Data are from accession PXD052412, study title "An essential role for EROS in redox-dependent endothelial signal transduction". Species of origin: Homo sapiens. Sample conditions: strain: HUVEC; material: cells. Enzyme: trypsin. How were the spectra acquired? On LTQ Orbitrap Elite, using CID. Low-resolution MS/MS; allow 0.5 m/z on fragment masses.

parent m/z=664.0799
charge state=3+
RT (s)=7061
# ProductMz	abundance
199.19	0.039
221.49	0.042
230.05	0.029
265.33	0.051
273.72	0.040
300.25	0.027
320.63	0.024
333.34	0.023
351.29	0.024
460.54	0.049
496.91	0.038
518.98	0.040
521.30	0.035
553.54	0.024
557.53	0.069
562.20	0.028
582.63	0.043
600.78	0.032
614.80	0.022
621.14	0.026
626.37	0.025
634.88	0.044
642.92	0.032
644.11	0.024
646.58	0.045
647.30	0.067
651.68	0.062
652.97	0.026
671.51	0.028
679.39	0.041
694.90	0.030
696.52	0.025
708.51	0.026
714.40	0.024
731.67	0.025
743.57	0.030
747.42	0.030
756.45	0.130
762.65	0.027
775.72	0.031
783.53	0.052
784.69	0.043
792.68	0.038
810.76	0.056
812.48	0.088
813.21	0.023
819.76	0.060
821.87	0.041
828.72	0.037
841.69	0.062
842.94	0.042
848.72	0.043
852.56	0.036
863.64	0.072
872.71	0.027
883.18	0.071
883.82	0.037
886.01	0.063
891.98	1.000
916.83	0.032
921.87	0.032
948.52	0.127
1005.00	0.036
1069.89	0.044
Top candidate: KPVPVLLGSLLNRVM(ox)LPK
Confidence: 0.90
Formula: C92H164N24O22S | Protein: NACHT, LRR and PYD domains-containing protein 2 (NLRP2, Q9NX02) | Residues: 312-329 | Species: Homo sapiens | Neutral mass: 1989.218 Da
Fragment assignments: 521.30 -> b_5 | 747.42 -> b_7 | 883.18 -> y_16++